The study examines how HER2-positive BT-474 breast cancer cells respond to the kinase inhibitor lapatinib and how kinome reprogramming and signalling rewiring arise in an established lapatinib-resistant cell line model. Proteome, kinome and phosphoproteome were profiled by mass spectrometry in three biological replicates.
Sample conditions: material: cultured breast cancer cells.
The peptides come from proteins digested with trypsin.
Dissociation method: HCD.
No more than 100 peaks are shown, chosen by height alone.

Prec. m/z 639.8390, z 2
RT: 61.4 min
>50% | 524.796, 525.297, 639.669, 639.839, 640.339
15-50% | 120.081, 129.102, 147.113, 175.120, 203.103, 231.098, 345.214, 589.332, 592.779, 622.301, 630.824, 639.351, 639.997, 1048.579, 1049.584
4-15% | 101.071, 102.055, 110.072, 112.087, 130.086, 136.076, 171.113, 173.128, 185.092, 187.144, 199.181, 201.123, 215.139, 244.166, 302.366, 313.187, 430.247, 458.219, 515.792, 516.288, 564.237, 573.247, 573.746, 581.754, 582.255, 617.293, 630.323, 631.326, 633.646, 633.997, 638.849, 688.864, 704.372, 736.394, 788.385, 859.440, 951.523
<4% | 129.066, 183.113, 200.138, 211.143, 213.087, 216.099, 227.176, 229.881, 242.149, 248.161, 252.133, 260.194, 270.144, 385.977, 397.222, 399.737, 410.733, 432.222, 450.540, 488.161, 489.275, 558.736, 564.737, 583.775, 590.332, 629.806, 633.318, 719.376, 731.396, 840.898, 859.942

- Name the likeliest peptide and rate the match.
  TEPSKFPFPTK (99%)

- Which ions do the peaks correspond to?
  102.055 [imm. E], 120.081 [imm. F], 129.102 [y1-H2O], 130.086 [y1-NH3], 147.113 [y1], 185.092 [int. PS], 203.103 [a2], 213.087 [b2-H2O], 231.098 [b2], 248.161 [y2], 313.187 [int. PSK], 345.214 [y3], 515.792 [y9-H2O(2+)], 524.796 [y9(2+)], 525.297 [y9(2+) 13C], 589.332 [y5], 590.332 [y5 13C], 630.824 [p-H2O(2+)], 631.326 [p-H2O(2+) 13C], 639.839 [p(2+)], 704.372 [int. PSKFPF], 719.376 [y6-NH3], 736.394 [y6], 951.523 [y8], 1048.579 [y9], 1049.584 [y9 13C]

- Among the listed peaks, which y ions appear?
  y1, y2, y3, y5, y6, y8 and y9.

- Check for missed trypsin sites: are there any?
  1 in total, after K5.